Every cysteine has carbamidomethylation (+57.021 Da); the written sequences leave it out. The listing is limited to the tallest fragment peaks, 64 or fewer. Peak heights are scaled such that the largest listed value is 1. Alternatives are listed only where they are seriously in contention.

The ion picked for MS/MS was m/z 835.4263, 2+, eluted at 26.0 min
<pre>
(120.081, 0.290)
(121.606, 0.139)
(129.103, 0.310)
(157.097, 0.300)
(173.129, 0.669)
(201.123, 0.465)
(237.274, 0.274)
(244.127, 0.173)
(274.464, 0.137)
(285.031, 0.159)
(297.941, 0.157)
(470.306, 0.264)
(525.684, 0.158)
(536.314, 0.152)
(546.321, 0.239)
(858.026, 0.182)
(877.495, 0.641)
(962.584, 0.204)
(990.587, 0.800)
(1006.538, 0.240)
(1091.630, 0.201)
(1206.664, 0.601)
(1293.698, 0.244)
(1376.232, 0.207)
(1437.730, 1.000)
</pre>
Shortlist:
- TVIRPFYLTN(deam)SSGVD: 99%
Modified residues: deamidation on N10
Precursor mass error: +1.3 ppm
Intensity explained: 76%
Cleavages seen: 8 of 14
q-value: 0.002
Protein match: Galectin-3-binding protein (LGALS3BP, Q08380)
Position in protein: 571-585
Observed mass: 1668.838 Da
Order taken from the database: T1-V2, I3-R4, P5-Y7, S12-G13, V14-D15
Identified fragments: 1437.730 = b13; 990.587 = b8; 173.129 = a2; 877.495 = b7; 1206.664 = b10; 201.123 = b2; 129.103 = GV-28 internal; 157.097 = GV internal; 120.081 = immonium F; 470.306 = b4; 1293.698 = b11; 546.321 = b9^2; 962.584 = a8; 1091.630 = b9

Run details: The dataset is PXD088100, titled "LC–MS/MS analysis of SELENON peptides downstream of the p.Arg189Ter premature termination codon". Origin (species): Homo sapiens. Recorded for this sample: strain: HEK293; material: cultured cells; genotype: expressing SELENON R189* nonsense variant (FLAG-tagged); treatment: sodium selenite; dose: 1 µM; extract: FLAG immunoprecipitation, gel-separated. Proteolytic enzyme: trypsin. Data were collected with HCD fragmentation on Q Exactive.